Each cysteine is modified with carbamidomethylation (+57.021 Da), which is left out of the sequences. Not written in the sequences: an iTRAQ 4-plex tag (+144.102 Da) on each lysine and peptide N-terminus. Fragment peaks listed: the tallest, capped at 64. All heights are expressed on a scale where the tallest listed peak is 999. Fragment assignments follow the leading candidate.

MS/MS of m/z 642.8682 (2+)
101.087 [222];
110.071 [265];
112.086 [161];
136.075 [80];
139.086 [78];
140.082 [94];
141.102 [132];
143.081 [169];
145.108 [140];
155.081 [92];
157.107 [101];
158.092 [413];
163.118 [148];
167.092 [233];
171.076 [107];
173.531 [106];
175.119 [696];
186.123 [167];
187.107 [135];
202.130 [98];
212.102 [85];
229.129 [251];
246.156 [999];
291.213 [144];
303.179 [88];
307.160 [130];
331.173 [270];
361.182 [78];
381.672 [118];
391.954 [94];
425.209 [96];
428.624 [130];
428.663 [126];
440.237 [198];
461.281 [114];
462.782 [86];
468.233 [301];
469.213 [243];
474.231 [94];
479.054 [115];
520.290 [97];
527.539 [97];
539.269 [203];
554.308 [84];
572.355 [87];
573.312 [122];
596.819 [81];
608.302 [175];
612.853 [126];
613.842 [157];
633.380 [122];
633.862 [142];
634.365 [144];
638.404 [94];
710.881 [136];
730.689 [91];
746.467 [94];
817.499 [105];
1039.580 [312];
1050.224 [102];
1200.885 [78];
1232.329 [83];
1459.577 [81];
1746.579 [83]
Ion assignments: y1+ 175.119, y2+ 246.156, y3+ 361.182, y4+ 633.380, y5+ 746.467, y6+ 817.499, b1+ 202.130, b2+ 331.173, b3+ 468.233, b4+ 539.269, b6++ 462.782, b7+ 1039.580, b7++ 520.290, y1-H2O+ 157.107, y1-NH3+ 158.092, y2-NH3+ 229.129, a2+ 303.179, a3+ 440.237, p-H2O++ 633.862, internal ALKD 572.355, immonium H 110.071, immonium R-NH3 112.086, tag ion 145.108, p-H2O++ isotope 634.365
Interpretation: GEHALKDAR
How sure: almost certain
Alternatives: nothing close
Formula: C49[13C]6H93N17[15N]2O16 | Calculated monoisotopic mass: 1283.7190 Da | Bond coverage: 8 of 8 | From protein: Keratin, type II cytoskeletal 2 epidermal (KRT2, P35908) | Protein's organism: Homo sapiens

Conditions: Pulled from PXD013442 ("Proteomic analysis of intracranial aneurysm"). Organism: Homo sapiens. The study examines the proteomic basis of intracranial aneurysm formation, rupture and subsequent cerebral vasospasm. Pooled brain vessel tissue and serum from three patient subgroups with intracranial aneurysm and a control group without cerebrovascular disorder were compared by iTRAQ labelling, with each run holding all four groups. The proteins underwent trypsin digestion. The peptide ions were fragmented by HCD; the mass spectrometer was LTQ Orbitrap.